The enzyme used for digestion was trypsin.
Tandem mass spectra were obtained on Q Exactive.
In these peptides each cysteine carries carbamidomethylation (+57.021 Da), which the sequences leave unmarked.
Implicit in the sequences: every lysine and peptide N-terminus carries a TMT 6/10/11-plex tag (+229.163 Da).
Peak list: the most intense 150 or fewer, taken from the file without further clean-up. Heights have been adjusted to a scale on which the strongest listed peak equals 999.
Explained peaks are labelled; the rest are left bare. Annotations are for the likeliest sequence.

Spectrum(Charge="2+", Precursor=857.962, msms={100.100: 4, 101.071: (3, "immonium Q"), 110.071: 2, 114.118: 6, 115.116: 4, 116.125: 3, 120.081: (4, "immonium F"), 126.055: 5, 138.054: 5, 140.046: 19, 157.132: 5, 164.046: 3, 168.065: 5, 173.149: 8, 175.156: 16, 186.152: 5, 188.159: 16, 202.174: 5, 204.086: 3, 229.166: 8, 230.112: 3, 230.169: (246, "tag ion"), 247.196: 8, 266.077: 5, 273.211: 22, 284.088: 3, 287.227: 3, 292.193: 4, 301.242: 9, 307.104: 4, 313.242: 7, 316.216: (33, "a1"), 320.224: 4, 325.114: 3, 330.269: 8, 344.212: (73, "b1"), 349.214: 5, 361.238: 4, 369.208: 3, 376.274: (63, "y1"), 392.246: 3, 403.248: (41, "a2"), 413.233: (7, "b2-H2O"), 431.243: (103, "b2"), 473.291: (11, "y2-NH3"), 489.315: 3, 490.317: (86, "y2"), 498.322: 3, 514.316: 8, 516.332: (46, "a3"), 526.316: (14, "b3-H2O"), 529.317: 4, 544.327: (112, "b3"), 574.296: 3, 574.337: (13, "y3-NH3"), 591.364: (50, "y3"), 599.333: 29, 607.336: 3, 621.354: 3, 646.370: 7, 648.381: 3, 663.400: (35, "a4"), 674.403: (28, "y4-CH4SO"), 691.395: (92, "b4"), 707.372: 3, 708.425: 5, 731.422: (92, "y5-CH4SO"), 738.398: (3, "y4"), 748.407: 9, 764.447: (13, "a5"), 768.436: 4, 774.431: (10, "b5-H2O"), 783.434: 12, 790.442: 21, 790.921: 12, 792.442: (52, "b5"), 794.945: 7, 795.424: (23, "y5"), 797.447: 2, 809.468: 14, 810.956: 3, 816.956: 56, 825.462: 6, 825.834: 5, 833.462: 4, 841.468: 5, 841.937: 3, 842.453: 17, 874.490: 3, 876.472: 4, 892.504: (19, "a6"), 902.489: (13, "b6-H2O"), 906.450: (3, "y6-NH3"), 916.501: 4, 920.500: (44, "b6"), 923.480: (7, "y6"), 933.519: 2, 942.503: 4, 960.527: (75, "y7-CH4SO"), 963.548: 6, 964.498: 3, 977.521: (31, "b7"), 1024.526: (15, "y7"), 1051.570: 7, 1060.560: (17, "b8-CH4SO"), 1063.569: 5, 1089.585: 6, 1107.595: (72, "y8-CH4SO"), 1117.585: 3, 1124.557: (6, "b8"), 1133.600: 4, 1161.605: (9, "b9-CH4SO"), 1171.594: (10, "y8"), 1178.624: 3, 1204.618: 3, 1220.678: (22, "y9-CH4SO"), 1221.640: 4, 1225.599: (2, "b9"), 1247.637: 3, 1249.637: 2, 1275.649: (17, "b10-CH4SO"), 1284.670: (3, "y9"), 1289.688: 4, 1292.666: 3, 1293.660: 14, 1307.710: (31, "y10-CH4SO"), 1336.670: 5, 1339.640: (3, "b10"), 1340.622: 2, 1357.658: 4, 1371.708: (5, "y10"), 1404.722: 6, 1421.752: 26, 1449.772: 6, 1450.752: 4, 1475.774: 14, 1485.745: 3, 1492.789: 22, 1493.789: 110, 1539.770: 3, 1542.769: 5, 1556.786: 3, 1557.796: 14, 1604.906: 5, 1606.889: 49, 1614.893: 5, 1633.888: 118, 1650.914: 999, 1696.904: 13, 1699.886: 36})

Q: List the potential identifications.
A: NSLFTQGM[Oxidation]TNK
P(correct): 0.99

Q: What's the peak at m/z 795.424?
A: Ion y5 is the peak at m/z 795.424: the last 5 residues (GMTNK), charge 1+.

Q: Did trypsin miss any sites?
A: It has none.

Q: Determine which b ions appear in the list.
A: b1, b2, b3, b4, b5, b6, b7, b8, b9 and b10.

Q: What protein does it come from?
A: Sodium/potassium-transporting ATPase subunit alpha (NEMVEDRAFT_v1g186331, A7S6M1), residues 986 to 996.